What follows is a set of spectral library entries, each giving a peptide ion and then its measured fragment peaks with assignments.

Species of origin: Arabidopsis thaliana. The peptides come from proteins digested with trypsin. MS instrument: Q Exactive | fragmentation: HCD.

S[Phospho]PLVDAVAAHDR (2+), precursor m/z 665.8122
139.086: 3, 143.118: 2 [int AV-CO], 147.113: 5, 157.097: 2
159.112: 1, 167.081: 3 [b2-H3PO4+], 169.097: 1, 171.113: 1 [int AV]
173.128: 1, 175.119: 7 [y1+], 183.149: 2 [int PL-CO], 185.165: 2
187.108: 5 [int VD-CO], 211.144: 2 [int PL], 214.082: 2, 215.103: 6 [int VD]
226.244: 23, 226.260: 5, 244.092: 2, 252.170: 4
262.155: 2, 265.058: 2 [b2+], 280.146: 2, 280.166: 45 [b3-H3PO4+]
284.123: 3, 290.146: 2 [y2+], 294.181: 2, 329.108: 2
350.148: 2 [a3+], 351.239: 5, 360.131: 2 [b3-H2O+], 371.157: 2
378.143: 20 [b3+], 379.235: 8 [b4-H3PO4+], 383.153: 2, 395.230: 2
400.182: 2, 427.204: 3 [y3+], 428.176: 1, 444.137: 2
449.215: 6 [a4+], 477.209: 5 [b4+], 477.247: 1 [y9++], 494.260: 6 [b5-H3PO4+]
497.199: 1, 498.244: 5 [y4+], 501.238: 2, 510.246: 6
523.286: 4, 525.194: 2, 533.786: 4 [y10++], 543.206: 7
544.752: 1, 557.277: 1, 565.297: 4 [b6-H3PO4+], 567.203: 3
567.311: 2, 567.757: 6, 569.279: 15 [y5+], 573.273: 1
575.280: 3, 582.311: 13 [y11++], 592.247: 2, 592.308: 31
594.292: 1, 607.818: 6, 614.274: 2, 616.823: 100 [parent-H3PO4++]
617.787: 3, 641.182: 2, 642.273: 8, 656.804: 12 [parent-H2O++]
668.347: 6 [y6+], 691.377: 5, 739.384: 15 [y7+], 779.369: 2
796.417: 2, 806.405: 4, 823.985: 1, 836.408: 1 [y8-H2O+]
837.391: 1 [y8-NH3+], 854.307: 2, 854.411: 56 [y8+], 854.491: 1
863.426: 6, 925.454: 1, 935.464: 2 [y9-H2O+], 950.460: 3
953.480: 47 [y9+], 953.603: 2, 982.481: 3, 1019.481: 4
1066.566: 3 [y10+], 1076.555: 4, 1084.476: 2, 1117.459: 3
1134.509: 7, 1145.281: 1, 1145.545: 1, 1232.587: 2
Estimated probability: 99%

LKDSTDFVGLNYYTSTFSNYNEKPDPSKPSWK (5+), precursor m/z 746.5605
265.119: 6, 278.114: 6, 282.074: 6, 363.165: 7
381.174: 8, 389.183: 9, 399.187: 11, 415.232: 14 [y7++]
466.277: 16, 512.273: 8, 517.277: 10 [y4+], 520.809: 10
521.307: 25, 523.767: 33, 528.866: 6, 564.314: 28
585.821: 9, 596.309: 7, 623.862: 9, 624.362: 12
627.299: 11, 637.859: 50, 638.360: 100, 641.982: 7 [y16+++]
642.312: 13 [b6-H2O+], 659.855: 6, 660.363: 30, 664.562: 11
669.659: 8, 675.662: 9 [y17+++], 677.340: 7 [b12++], 680.409: 9
698.836: 21, 699.336: 21, 704.314: 13, 704.559: 7
704.673: 11 [y18+++], 705.005: 22 [y18+++ 13C], 706.860: 6 [y12++], 710.368: 21
722.356: 7, 723.865: 11, 724.370: 34, 726.361: 7
738.355: 26 [y19+++], 741.013: 6, 742.344: 6, 743.160: 11 [parent-NH3^5]
743.561: 9, 773.453: 16, 779.395: 7 [y13-H2O++], 781.374: 6
787.040: 10, 788.901: 6, 792.710: 25 [y20+++], 797.356: 24
805.883: 18, 807.391: 18 [b7+], 820.422: 6, 828.314: 7
829.455: 18 [y7+], 830.902: 28, 831.399: 32, 845.416: 9 [y14++]
845.911: 10 [y14++ 13C], 854.872: 45, 862.419: 6, 880.419: 6 [y15-NH3++]
880.937: 9, 885.084: 7 [y22+++], 885.415: 12 [y22+++ 13C], 886.539: 12
887.538: 17, 888.931: 29 [y15++], 906.459: 14 [b8+], 911.415: 20
942.113: 9, 949.463: 20, 954.930: 10, 962.468: 21 [y16++]
963.479: 26 [b9+], 998.445: 40, 1012.989: 11 [y17++], 1041.548: 7
1042.544: 8, 1046.526: 20, 1050.491: 7, 1056.507: 19 [y18++]
1076.561: 12 [b10+], 1107.030: 13 [y19++], 1118.682: 6, 1145.145: 6
1188.561: 7 [y20++], 1189.068: 13 [y20++ 13C], 1190.622: 7, 1191.610: 7
1353.670: 7 [b12+], 2939.133: 8, 3032.389: 11, 3369.031: 6
Estimated probability: 99%

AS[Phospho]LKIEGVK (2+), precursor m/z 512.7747
129.102: 6 [y1-H2O+], 130.086: 3 [y1-NH3+], 147.113: 6 [y1+], 183.113: 1
226.155: 2, 226.248: 6, 303.202: 2 [y3+], 371.727: 1
393.759: 1 [y7++], 428.268: 2 [y8-H3PO4++], 432.243: 1 [y4+], 433.260: 1
442.266: 20, 446.270: 1, 454.782: 2, 455.275: 5
463.787: 100 [parent-H3PO4++], 545.329: 5 [y5+], 673.423: 4 [y6+], 780.460: 2 [b8-H3PO4+]
795.394: 1, 840.389: 1, 883.524: 2
Estimated probability: 99%